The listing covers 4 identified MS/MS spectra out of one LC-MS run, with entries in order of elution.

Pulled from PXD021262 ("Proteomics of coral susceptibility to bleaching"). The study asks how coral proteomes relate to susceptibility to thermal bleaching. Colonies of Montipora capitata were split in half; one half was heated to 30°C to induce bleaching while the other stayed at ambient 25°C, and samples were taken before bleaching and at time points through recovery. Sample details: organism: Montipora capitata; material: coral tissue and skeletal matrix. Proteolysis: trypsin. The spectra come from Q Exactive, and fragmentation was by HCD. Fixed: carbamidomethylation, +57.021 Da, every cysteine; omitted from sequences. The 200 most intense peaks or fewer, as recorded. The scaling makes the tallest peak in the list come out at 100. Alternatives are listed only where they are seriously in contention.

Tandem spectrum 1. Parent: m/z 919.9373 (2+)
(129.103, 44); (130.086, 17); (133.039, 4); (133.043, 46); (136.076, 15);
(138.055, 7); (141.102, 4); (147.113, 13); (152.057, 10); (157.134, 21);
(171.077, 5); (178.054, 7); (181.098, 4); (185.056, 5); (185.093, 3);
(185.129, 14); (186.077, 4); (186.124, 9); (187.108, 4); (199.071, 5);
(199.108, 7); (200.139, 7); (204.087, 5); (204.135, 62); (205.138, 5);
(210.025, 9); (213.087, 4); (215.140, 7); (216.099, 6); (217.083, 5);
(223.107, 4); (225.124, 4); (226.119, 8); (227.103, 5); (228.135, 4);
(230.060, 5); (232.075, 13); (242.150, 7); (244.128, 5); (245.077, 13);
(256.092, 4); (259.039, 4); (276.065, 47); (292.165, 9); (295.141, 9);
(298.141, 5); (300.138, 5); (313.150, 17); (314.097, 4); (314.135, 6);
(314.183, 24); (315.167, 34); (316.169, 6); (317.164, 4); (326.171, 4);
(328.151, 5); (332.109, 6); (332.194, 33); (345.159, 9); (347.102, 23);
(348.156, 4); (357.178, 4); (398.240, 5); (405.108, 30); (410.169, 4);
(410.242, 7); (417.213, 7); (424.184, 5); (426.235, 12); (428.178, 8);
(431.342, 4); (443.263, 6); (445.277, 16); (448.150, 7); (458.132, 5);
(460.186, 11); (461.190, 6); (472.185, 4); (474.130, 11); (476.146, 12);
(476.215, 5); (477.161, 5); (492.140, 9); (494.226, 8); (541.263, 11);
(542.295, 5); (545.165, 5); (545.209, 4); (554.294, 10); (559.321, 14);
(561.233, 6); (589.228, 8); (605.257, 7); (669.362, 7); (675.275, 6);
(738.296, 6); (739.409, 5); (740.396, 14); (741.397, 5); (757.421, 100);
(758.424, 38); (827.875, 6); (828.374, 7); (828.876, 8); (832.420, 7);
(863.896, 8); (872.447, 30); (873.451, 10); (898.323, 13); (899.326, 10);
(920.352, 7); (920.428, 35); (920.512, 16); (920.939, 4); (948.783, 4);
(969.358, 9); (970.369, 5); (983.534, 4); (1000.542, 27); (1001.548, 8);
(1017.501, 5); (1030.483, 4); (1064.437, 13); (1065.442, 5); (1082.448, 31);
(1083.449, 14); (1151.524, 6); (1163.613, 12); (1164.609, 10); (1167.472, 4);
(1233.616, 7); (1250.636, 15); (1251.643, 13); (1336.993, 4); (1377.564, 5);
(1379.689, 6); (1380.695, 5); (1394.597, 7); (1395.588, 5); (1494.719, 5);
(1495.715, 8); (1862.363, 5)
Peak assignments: y1 at 147.11; y2 at 204.14; y3 at 332.19; y4 at 445.28; y5 at 559.32; y7 at 757.42; y8 at 872.45; y9 at 1000.54; y10 at 1163.61; y11 at 1250.64; y12 at 1379.69; y13 at 1494.72; y14++ at 827.88; b2 at 185.13; b3 at 345.16; b4 at 460.19; b5 at 589.23; b9 at 1082.45; b12 at 1394.60; y1-H2O at 129.10; y1-NH3 at 130.09; y2-H2O at 186.12; y2-NH3 at 187.11; y3-H2O at 314.18; y3-NH3 at 315.17; y5-NH3 at 542.30; y7-H2O at 739.41; y7-NH3 at 740.40; y11-NH3 at 1233.62; b9-H2O at 1064.44; b12-NH3 at 1377.56; a2 at 157.13; a3 at 317.16; a5 at 561.23; int PT-H2O at 181.10; int DP-CO at 185.09; int ES-H2O at 199.07; int PT at 199.11; int NL-CO at 200.14; int DP at 213.09; int TN at 216.10; int ES at 217.08; int NL at 228.14; int AC at 232.08; int LQ at 242.15; int KD at 244.13; int DE at 245.08; int CD at 276.07; int YK at 292.17; int PTN-H2O at 295.14; int PTN at 313.15; int DES-H2O at 314.10; int DPT at 314.14; int DES at 332.11; int ACD at 347.10; int CDE at 405.11; int PTNL at 426.24; int DPTN at 428.18; int ACDE at 476.15; int CDES at 492.14; int SYKD at 494.23; int PTNLQ at 554.29; imm. C(cam) at 133.04; imm. Y at 136.08; y2 13C at 205.14; y3-NH3 13C at 316.17; b4 13C at 461.19; y7-NH3 13C at 741.40; y7 13C at 758.42; y14++ 13C at 828.37; y14++ 13C2 at 828.88; y8 13C at 873.45; y9 13C at 1001.55; b9-H2O 13C at 1065.44; b9 13C at 1083.45; y10 13C at 1164.61; y11 13C at 1251.64; y12 13C at 1380.70; b12 13C at 1395.59; y13 13C at 1495.72
Call: IACDESYKDPTNLQGK
Reliability: 99%
Bond coverage: 13 of 15 | Residues whose order the peaks leave open: I1-A2, P10-T11

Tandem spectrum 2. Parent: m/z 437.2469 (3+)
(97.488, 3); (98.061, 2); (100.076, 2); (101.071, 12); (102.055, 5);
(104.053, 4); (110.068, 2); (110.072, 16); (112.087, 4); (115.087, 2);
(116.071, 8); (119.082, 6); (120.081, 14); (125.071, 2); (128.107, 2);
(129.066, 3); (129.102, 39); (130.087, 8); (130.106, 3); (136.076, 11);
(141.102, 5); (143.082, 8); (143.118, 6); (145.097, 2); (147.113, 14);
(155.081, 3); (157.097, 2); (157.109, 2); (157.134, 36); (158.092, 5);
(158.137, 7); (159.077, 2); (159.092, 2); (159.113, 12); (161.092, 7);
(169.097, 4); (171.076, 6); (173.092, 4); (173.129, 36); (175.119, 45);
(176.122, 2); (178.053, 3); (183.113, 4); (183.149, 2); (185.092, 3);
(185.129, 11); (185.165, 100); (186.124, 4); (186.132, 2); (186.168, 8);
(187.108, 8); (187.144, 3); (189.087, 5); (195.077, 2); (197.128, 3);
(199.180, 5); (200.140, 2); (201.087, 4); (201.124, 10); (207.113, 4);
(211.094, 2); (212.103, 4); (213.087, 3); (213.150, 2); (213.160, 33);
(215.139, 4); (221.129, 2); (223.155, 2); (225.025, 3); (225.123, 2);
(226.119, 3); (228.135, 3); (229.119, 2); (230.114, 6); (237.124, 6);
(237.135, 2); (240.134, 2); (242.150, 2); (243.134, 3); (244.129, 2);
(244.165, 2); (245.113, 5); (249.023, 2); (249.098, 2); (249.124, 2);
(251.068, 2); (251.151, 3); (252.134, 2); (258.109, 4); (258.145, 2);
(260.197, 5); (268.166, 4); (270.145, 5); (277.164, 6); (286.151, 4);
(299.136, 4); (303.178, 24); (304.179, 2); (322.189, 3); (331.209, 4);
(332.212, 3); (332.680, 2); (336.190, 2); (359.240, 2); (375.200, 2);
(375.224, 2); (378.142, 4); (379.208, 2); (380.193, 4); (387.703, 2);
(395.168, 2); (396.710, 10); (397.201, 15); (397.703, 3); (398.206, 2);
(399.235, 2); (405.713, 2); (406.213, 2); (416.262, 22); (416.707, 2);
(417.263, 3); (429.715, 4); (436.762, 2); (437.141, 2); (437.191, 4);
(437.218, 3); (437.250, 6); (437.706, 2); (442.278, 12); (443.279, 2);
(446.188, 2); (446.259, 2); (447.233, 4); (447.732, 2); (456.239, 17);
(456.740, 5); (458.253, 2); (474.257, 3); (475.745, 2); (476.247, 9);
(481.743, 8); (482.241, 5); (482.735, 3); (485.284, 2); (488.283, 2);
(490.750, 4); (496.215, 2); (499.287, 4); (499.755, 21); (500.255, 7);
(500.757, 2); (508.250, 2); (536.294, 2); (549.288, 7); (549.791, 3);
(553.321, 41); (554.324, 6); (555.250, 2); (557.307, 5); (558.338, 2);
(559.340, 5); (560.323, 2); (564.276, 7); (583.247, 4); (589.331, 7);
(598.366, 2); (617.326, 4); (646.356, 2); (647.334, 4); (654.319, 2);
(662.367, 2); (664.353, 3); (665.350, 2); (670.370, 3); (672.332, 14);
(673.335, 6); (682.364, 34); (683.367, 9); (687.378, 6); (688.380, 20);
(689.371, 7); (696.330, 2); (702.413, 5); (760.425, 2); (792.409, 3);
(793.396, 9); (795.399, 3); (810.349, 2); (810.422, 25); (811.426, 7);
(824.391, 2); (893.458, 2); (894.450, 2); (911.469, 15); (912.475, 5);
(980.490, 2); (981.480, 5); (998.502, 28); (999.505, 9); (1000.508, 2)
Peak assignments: y1 at 175.12; y2 at 303.18; y3 at 416.26; y4 at 553.32; y4++ at 277.16; y5 at 682.36; y6 at 810.42; y6++ at 405.71; y7 at 911.47; y7++ at 456.24; y8 at 998.50; y8++ at 499.76; y9++ at 549.29; b2 at 213.16; y1-H2O at 157.11; y1-NH3 at 158.09; y2-NH3 at 286.15; y3-NH3 at 399.24; y4-NH3 at 536.29; y5-H2O at 664.35; y5-H2O++ at 332.68; y6-H2O at 792.41; y6-NH3 at 793.40; y6-H2O++ at 396.71; y6-NH3++ at 397.20; y7-H2O at 893.46; y7-NH3 at 894.45; y7-H2O++ at 447.23; y8-H2O at 980.49; y8-NH3 at 981.48; y8-H2O++ at 490.75; a2 at 185.17; int VS-CO at 159.11; int ST-CO at 161.09; int VS-H2O at 169.10; int ST-H2O at 171.08; int VS at 187.11; int ST at 189.09; int TQ-H2O at 212.10; int HI-CO at 223.16; int TQ at 230.11; int IQ at 242.15; int HI at 251.15; int QE at 258.11; int HIQ at 379.21; int EHI at 380.19; int QEH at 395.17; int STQE at 446.19; int TQEH at 496.22; int QEHI at 508.25; imm. Q at 101.07; imm. E at 102.06; imm. H at 110.07; imm. R-NH3 at 112.09; y1 13C at 176.12; a2 13C at 186.17; y2 13C at 304.18; y6-NH3++ 13C at 397.70; y6-NH3++ 13C2 at 398.21; y3 13C at 417.26; y7-H2O++ 13C at 447.73; y7++ 13C at 456.74; y8++ 13C at 500.26; y8++ 13C2 at 500.76; y9++ 13C at 549.79; y4 13C at 554.32; y5 13C at 683.37; y6 13C at 811.43; y7 13C at 912.48; y8 13C at 999.51; y8 13C2 at 1000.51
Call: VLVSTQEHIQR
Reliability: 99%
Bond coverage: 9 of 10 | Residues whose order the peaks leave open: V1-L2

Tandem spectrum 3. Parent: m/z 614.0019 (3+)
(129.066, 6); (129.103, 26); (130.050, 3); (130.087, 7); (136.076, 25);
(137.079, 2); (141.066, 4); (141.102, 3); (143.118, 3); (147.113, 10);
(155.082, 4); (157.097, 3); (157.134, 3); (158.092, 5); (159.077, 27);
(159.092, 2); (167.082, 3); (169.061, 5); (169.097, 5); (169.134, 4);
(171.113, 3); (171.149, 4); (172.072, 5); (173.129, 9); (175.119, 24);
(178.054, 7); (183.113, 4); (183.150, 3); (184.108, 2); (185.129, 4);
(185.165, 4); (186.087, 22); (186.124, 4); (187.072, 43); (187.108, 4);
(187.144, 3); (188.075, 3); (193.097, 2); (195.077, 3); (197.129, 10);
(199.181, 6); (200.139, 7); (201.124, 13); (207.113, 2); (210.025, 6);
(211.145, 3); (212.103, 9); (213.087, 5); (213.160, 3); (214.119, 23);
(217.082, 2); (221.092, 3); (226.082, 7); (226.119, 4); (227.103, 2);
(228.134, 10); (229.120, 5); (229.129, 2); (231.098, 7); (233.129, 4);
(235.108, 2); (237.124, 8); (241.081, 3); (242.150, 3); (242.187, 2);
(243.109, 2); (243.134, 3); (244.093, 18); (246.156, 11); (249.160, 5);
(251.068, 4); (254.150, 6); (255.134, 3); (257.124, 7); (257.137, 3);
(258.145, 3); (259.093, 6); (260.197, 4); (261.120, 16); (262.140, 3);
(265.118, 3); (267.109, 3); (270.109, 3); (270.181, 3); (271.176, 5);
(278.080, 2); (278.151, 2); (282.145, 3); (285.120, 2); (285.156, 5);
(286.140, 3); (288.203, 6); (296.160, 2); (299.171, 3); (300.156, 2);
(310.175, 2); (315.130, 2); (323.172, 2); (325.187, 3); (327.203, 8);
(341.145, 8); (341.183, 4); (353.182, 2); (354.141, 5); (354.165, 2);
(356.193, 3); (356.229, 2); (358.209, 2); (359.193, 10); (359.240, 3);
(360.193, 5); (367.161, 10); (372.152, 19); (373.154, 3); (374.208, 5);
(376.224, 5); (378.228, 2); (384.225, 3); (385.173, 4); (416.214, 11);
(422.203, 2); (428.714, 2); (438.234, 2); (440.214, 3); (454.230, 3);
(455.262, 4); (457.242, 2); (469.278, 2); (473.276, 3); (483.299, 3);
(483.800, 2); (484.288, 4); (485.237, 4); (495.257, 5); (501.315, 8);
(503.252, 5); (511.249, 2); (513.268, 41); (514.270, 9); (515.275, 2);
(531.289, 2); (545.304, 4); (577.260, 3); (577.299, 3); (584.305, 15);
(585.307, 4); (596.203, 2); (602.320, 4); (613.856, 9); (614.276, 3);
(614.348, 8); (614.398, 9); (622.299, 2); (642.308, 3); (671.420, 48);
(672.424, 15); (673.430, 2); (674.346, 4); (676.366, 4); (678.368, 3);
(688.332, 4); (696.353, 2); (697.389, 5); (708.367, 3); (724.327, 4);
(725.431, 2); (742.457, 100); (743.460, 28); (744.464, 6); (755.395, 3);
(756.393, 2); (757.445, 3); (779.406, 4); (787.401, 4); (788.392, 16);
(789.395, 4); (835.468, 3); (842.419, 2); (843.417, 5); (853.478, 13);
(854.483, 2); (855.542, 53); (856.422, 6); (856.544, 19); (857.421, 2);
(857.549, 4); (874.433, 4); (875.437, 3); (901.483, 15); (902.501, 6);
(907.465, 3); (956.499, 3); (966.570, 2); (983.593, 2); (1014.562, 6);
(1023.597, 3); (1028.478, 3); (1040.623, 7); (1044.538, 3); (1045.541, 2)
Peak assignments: y1 at 147.11; y2 at 262.14; y3 at 359.19; y4 at 416.21; y5 at 513.27; y5++ at 257.14; y6 at 584.31; y7 at 697.39; y9 at 853.48; y10 at 966.57; b2 at 197.13; b4 at 473.28; b5 at 602.32; b7 at 787.40; b8 at 874.43; b10 at 1044.54; y1-H2O at 129.10; y1-NH3 at 130.09; y3-H2O at 341.18; y5-H2O at 495.26; y9-H2O at 835.47; b4-H2O at 455.26; b8-H2O at 856.42; a2 at 169.13; imm. Y at 136.08; imm. Y 13C at 137.08; y3 13C at 360.19; y5 13C at 514.27; y5 13C2 at 515.28; y6 13C at 585.31; y9 13C at 854.48; b8-H2O 13C at 857.42; b8 13C at 875.44; b10 13C at 1045.54
Call: VPYIEGQSIGVIAPGPDK
Reliability: 99%
Bond coverage: 14 of 17 | Residues whose order the peaks leave open: V1-P2, Y3-I4, G6-Q7

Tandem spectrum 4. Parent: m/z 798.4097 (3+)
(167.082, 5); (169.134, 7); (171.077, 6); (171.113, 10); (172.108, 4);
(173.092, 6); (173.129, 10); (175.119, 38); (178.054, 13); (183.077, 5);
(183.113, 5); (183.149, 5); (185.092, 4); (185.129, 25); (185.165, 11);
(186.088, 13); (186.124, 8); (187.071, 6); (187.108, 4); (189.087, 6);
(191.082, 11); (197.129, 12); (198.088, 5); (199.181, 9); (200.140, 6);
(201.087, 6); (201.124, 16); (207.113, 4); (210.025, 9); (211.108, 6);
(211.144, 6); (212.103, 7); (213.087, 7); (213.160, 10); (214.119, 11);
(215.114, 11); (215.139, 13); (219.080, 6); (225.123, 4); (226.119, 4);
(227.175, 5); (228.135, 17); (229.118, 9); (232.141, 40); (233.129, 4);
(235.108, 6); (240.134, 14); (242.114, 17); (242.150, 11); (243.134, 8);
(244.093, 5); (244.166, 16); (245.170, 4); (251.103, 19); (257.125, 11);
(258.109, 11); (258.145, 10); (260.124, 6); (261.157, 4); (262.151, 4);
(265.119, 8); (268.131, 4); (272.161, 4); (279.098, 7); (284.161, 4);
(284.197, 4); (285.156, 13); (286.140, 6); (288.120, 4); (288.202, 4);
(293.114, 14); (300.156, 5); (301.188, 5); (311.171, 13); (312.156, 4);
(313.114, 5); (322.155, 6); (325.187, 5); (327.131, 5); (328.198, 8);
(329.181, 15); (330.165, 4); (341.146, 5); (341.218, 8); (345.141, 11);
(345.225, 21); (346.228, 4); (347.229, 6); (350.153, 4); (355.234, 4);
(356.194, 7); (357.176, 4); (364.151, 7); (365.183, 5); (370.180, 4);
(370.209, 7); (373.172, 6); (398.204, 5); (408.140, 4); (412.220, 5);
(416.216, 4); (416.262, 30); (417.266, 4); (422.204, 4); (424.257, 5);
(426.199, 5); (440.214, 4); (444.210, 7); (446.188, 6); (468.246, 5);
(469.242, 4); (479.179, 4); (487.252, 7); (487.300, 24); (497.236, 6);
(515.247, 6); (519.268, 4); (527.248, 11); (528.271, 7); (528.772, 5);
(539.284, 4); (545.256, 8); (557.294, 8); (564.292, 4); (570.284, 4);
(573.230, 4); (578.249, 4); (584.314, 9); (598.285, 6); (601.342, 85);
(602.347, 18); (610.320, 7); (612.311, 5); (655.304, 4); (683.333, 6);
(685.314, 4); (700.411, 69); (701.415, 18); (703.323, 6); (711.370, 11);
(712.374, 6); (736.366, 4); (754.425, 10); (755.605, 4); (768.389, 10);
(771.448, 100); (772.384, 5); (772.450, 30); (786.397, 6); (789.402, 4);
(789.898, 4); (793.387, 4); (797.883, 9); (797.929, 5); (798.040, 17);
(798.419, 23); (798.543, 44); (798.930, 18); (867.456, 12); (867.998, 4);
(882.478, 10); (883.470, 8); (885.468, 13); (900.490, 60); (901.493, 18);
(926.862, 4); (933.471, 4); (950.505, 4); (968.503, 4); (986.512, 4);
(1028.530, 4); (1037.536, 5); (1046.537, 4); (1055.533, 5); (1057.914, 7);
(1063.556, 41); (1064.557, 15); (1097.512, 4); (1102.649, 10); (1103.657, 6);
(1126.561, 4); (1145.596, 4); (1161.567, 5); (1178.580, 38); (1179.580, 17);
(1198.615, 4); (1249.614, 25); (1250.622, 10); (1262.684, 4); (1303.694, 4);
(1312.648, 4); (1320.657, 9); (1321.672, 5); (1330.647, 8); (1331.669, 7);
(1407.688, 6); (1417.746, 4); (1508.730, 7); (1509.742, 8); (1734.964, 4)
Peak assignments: y1 at 175.12; y2 at 232.14; y3 at 345.23; y4 at 416.26; y5 at 487.30; y6 at 601.34; y7 at 700.41; y8 at 771.45; y9 at 900.49; y10 at 1063.56; y11 at 1178.58; y12 at 1249.61; y13 at 1320.66; y14 at 1407.69; y15 at 1508.73; b2 at 185.13; b3 at 242.15; b4 at 329.18; b6 at 557.29; b9 at 786.40; b10 at 885.47; b11 at 986.51; b15 at 1330.65; y2-NH3 at 215.11; y3-NH3 at 328.20; y6-NH3 at 584.31; y8-NH3 at 754.43; y9-H2O at 882.48; y9-NH3 at 883.47; y10-NH3 at 1046.54; b4-H2O at 311.17; b5-H2O at 424.26; b6-H2O at 539.28; b7-H2O at 610.32; b8-H2O at 711.37; b9-H2O at 768.39; b10-H2O at 867.46; b11-H2O at 968.50; b12-H2O at 1055.53; b15-H2O at 1312.65; a4 at 301.19; int TS-H2O at 171.08; int IG at 171.11; int AT at 173.09; int SI-CO at 173.13; int EA-H2O at 183.08; int SI-H2O at 183.11; int NA at 186.09; int VN-CO at 186.12; int DA at 187.07; int TS at 189.09; int EA at 201.09; int SI at 201.12; int VN at 214.12; int ID at 229.12; int IGS-H2O at 240.13; int TSA-H2O at 242.11; int DY-CO at 251.10; int NAA at 257.13; int AAD at 258.11; int IGS at 258.15; int TSA at 260.12; int YE-CO at 265.12; int DY at 279.10; int AVN at 285.16; int DAT at 288.12; int YE at 293.11; int IDA at 300.16; int DATG at 345.14; int AVNA at 356.19; int YEA at 364.15; int NAAI at 370.21; int GSID at 373.17; int DYE at 408.14; int ADYE at 479.18; y3 13C at 346.23; y4 13C at 417.27; y6 13C at 602.35; y7 13C at 701.42; b8-H2O 13C at 712.37; y8 13C at 772.45; y9 13C at 901.49; y10 13C at 1064.56; y11 13C at 1179.58; y12 13C at 1250.62; y15 13C at 1509.74
Call: AIGSIDATGVTSAADYEAVNAAIGR
Reliability: 90%
Bond coverage: 20 of 24 | Residues whose order the peaks leave open: A1-I2, I5-D6, A7-G9